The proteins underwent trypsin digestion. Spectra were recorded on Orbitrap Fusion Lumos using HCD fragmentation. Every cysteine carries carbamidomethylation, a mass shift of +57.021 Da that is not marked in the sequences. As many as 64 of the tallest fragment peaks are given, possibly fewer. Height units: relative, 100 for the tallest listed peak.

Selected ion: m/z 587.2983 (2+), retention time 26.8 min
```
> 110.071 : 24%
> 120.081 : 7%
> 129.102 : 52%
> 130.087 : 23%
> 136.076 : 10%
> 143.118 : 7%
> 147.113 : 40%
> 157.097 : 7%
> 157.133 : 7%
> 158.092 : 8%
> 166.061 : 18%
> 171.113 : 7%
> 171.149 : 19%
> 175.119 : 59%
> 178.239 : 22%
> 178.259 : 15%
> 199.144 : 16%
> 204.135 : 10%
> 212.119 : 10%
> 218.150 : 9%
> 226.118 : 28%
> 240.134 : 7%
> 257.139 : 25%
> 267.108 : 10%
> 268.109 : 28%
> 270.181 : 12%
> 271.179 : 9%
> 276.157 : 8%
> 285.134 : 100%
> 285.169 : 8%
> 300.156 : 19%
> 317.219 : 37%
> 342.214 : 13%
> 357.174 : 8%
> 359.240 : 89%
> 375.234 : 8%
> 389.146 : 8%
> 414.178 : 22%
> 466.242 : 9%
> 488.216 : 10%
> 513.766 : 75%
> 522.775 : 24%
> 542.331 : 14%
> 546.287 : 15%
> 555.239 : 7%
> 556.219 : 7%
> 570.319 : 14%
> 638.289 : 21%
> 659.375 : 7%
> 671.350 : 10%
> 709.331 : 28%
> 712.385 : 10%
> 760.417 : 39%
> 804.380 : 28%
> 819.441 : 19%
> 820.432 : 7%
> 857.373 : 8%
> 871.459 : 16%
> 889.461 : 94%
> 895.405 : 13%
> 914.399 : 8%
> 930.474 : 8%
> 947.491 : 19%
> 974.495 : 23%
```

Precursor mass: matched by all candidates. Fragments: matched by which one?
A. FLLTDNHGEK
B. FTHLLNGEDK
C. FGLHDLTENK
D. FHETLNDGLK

Pick D, FHETLNDGLK.

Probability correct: 0.99
Fragment annotation: y1 147.113 | y3 317.219 | y5 546.287 | y6 659.375 | y7 760.417 | y8 889.461 | y9^2+ 513.766 | b2 285.134 | b3 414.178 | b7 857.373 | b8 914.399 | y1-H2O 129.102 | y1-NH3 130.087 | y8-H2O 871.459 | a2 257.139 | int(GL-CO) 143.118 | int(GL) 171.113 | int(HE) 267.108 | imm(H) 110.071 | imm(F) 120.081